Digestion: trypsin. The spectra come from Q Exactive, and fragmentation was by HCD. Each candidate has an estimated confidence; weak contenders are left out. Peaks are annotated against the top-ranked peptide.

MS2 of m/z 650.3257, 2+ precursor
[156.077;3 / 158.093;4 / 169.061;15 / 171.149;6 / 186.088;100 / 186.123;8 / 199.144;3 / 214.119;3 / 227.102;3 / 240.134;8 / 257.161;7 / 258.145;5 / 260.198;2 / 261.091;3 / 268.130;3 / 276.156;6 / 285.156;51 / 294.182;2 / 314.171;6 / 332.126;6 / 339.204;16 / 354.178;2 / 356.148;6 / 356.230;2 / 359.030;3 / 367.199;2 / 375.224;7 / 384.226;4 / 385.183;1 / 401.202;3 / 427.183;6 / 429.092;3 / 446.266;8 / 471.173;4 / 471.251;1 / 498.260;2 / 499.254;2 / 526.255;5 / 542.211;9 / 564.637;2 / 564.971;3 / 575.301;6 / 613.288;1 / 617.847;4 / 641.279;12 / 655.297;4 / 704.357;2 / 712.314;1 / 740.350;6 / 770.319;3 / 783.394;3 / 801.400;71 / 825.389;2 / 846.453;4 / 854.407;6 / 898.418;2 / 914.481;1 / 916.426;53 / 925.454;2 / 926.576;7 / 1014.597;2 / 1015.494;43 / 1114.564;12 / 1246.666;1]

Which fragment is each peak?
186.088  b2
801.400  y7
916.426  y8
285.156  b3
1015.494  y9
169.061  b2-NH3
1114.564  y10
186.123  internal-NV-CO
446.266  y4
257.161  a3
375.224  y3
171.149  internal-VV-CO
427.183  internal-PEEA
276.156  y2
575.301  y5
314.171  internal-VVD
356.148  internal-PEE
258.145  y2-H2O
526.255  internal-PEEAV
655.297  internal-PEEAVE
158.093  a2
384.226  b4
471.173  internal-DPEE
401.202  y7++
214.119  internal-NV
227.102  internal-PE
199.144  internal-VV
268.130  b3-NH3
783.394  y7-H2O
367.199  b4-NH3
356.230  a4
898.418  y8-H2O
499.254  b5

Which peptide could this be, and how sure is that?
ANVVDPEEAVEK
Confidence: 0.99

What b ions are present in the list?
b2, b3, b4 and b5.

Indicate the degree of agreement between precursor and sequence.
theoretical_mz=650.3250; error=+1.1 ppm.